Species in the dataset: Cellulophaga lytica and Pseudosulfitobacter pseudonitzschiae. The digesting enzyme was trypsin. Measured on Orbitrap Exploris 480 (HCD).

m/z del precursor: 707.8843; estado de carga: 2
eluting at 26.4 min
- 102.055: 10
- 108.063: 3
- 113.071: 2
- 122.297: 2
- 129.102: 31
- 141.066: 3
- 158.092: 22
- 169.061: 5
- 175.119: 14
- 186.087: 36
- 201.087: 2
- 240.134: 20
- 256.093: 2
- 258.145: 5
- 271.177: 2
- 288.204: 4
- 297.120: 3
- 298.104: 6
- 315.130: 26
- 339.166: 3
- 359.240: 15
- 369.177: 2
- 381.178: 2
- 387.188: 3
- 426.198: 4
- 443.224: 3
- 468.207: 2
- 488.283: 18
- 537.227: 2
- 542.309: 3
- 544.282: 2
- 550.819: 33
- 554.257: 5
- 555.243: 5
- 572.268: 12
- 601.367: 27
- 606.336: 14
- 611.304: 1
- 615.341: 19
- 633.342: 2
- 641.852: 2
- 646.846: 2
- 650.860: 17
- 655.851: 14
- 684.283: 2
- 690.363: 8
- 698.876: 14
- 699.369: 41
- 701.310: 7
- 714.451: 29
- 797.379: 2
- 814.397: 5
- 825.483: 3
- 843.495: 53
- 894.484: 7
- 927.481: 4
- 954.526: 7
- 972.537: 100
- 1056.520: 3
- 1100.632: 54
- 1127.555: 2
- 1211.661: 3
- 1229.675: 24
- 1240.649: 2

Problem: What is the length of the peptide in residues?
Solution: Residues: 12.

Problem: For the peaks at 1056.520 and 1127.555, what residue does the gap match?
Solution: A residue mass of 71.037, that of alanine (A), matches the observed gap of 71.035.

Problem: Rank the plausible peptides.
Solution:
* NAEKEELLEAIR (confidence 99%)

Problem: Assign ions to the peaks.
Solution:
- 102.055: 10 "E immonium"
- 108.063: 3 "n/a"
- 113.071: 2 "n/a"
- 122.297: 2 "n/a"
- 129.102: 31 "n/a"
- 141.066: 3 "n/a"
- 158.092: 22 "a2"
- 169.061: 5 "b2-NH3"
- 175.119: 14 "y1"
- 186.087: 36 "b2"
- 201.087: 2 "int(AE)"
- 240.134: 20 "int(EK-H2O)"
- 256.093: 2 "n/a"
- 258.145: 5 "int(EK)"
- 271.177: 2 "y2-NH3"
- 288.204: 4 "y2"
- 297.120: 3 "b3-H2O"
- 298.104: 6 "b3-NH3"
- 315.130: 26 "b3"
- 339.166: 3 "n/a"
- 359.240: 15 "y3"
- 369.177: 2 "int(EKE-H2O)"
- 381.178: 2 "n/a"
- 387.188: 3 "int(EKE)"
- 426.198: 4 "b4-NH3"
- 443.224: 3 "b4"
- 468.207: 2 "n/a"
- 488.283: 18 "y4"
- 537.227: 2 "n/a"
- 542.309: 3 "y9-NH3^2+"
- 544.282: 2 "n/a"
- 550.819: 33 "y9^2+"
- 554.257: 5 "b5-H2O"
- 555.243: 5 "b5-NH3"
- 572.268: 12 "b5"
- 601.367: 27 "y5"
- 606.336: 14 "y10-H2O^2+"
- 611.304: 1 "n/a"
- 615.341: 19 "y10^2+"
- 633.342: 2 "n/a"
- 641.852: 2 "y11-H2O^2+"
- 646.846: 2 "n/a"
- 650.860: 17 "y11^2+"
- 655.851: 14 "n/a"
- 684.283: 2 "b6-NH3"
- 690.363: 8 "n/a"
- 698.876: 14 "precursor-H2O^2+"
- 699.369: 41 "precursor-NH3^2+"
- 701.310: 7 "b6"
- 714.451: 29 "y6"
- 797.379: 2 "n/a"
- 814.397: 5 "b7"
- 825.483: 3 "y7-H2O"
- 843.495: 53 "y7"
- 894.484: 7 "n/a"
- 927.481: 4 "b8"
- 954.526: 7 "y8-H2O"
- 972.537: 100 "y8"
- 1056.520: 3 "b9"
- 1100.632: 54 "y9"
- 1127.555: 2 "b10"
- 1211.661: 3 "y10-H2O"
- 1229.675: 24 "y10"
- 1240.649: 2 "b11"

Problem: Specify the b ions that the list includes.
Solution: b2, b3, b4, b5, b6, b7, b8, b9, b10 and b11.

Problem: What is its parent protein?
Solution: Two component transcriptional regulator, LuxR family (Celly_2029, F0RDU0, Cellulophaga lytica), residues 110 to 121.

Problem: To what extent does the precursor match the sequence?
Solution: Error +5.4 ppm vs. calculated m/z 707.8805.

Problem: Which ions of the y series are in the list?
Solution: y1, y2, y3, y4, y5, y6, y7, y8, y9, y10 and y11.